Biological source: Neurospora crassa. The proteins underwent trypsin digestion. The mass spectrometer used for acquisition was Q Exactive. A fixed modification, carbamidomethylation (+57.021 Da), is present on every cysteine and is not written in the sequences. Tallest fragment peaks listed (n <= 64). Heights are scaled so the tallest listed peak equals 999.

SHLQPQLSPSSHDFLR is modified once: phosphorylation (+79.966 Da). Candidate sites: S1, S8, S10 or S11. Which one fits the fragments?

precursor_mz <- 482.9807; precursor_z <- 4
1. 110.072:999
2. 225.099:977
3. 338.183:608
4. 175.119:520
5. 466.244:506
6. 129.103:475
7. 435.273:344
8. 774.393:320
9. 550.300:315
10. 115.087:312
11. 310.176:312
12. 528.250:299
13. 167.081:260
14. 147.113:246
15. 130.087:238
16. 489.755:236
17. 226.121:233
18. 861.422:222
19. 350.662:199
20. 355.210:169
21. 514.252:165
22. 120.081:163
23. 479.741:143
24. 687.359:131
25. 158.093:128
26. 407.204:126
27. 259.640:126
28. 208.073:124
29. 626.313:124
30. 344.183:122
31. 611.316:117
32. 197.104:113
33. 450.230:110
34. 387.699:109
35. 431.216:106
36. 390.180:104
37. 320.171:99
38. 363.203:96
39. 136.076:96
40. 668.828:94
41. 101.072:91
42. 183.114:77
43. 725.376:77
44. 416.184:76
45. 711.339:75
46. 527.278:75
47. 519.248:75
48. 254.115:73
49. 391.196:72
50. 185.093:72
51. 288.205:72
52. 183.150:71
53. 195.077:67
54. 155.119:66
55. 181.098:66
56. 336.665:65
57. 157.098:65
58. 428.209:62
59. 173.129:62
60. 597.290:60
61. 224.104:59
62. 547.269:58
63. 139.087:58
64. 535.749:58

Evidence: y7++ at 431.216, y8++ at 479.741 and y7 at 861.422. Fits S8. Does not fit S10. The site that agrees with y8++ at 479.741, y6 at 774.393 and y7 at 861.422 is S8 and not S11. Checked against b2 at 225.099, b3 at 338.183 and b4 at 466.244: S8 fits, no fit for S1. Position of the modification: S8. Written out: SHLQPQLS(+79.97)PSSHDFLR.

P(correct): 0.99
Fragment ions:
- 101.072: immonium Q
- 110.072: immonium H
- 120.081: immonium F
- 157.098: internal-PS-CO
- 158.093: y1-NH3
- 167.081: internal-PS-H2O
- 175.119: y1
- 185.093: internal-PS
- 197.104: a2
- 225.099: b2
- 226.121: internal-QP
- 288.205: y2
- 320.171: b3-H2O
- 338.183: b3
- 344.183: y5++
- 387.699: y6++
- 431.216: y7++
- 435.273: y3
- 466.244: b4
- 479.741: y8++
- 514.252: y9-H3PO4++
- 550.300: y4
- 687.359: y5
- 774.393: y6
- 861.422: y7